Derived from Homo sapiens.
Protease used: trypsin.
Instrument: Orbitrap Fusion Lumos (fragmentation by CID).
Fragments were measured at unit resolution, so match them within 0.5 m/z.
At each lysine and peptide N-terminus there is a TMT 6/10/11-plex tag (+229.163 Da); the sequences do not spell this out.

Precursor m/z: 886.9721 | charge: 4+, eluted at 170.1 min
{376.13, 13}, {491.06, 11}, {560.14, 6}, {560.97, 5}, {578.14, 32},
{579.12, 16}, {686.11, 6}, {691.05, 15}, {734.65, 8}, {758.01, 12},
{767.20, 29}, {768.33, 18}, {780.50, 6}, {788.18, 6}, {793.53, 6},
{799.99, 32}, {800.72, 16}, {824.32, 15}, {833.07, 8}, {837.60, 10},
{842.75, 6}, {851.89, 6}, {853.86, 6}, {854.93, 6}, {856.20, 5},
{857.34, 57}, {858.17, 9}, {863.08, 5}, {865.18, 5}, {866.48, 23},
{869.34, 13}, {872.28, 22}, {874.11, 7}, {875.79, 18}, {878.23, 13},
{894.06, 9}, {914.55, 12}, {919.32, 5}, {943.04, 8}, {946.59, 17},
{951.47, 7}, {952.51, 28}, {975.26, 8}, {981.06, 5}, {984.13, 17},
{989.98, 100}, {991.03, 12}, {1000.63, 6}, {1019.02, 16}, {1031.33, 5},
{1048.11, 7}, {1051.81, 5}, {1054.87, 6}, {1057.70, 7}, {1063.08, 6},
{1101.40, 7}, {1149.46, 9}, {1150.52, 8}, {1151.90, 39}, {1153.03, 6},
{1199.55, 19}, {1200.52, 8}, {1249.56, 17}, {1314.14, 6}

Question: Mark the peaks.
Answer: 376.13 = y1, 491.06 = y2, 578.14 = y3, 919.32 = y6, 686.11 = b4, 872.28 = b6, 853.86 = b14++, 767.20 = b19+++, 1199.55 = b20++, 799.99 = b20+++, 1249.56 = b21++, 833.07 = b21+++, 989.98 = b25+++, 1019.02 = b26+++, 560.14 = y3-H2O, 1031.33 = y7-NH3, 579.12 = y3 isotope

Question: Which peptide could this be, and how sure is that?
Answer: DLIDEGHAATQLVNQLHDVVVENNLSDK
Certainty: 0.99